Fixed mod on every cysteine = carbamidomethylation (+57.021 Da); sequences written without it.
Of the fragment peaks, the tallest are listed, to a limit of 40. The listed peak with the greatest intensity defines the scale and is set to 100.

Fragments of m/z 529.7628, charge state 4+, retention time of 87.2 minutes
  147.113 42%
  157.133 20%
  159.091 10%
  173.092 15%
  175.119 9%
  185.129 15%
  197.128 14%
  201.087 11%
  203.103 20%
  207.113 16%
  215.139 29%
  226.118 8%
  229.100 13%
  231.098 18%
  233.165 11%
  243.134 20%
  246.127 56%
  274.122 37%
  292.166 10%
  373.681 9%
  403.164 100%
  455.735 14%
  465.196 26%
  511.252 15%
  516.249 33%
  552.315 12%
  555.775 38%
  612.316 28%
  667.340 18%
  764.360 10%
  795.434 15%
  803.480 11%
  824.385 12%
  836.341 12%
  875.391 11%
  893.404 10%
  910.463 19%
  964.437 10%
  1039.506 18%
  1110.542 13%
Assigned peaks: 147.113 (y1+) | 157.133 (int LA-CO) | 173.092 (int AE-CO) | 185.129 (int LA) | 201.087 (int AE) | 203.103 (int TE-CO) | 215.139 (int LE-CO) | 231.098 (int TE) | 243.134 (int LE) | 246.127 (a2+) | 274.122 (b2+) | 292.166 (int YK) | 403.164 (b3+) | 455.735 (y7++) | 511.252 (y8-H2O++) | 516.249 (b4+) | 552.315 (y4+) | 555.775 (y9++) | 612.316 (y10++) | 667.340 (y5+) | 764.360 (b6+) | 795.434 (y6+) | 875.391 (b7-H2O+) | 893.404 (b7+) | 910.463 (y7+) | 1039.506 (y8+) | 1110.542 (y9+)
Putative peptide: CLELFTELAEDKDNYKK (99%)
PTMs: only the fixed ones
Calculated mass: 2115.0194 Da
Intensity explained: 80%
Species: Dicentrarchus labrax

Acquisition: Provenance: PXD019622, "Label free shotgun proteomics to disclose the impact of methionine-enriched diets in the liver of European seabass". Species sampled: Dicentrarchus labrax. Experimental condition: material: liver; time: 85 days of feeding. Peptides were produced with trypsin as the protease. Spectrometer: Q Exactive.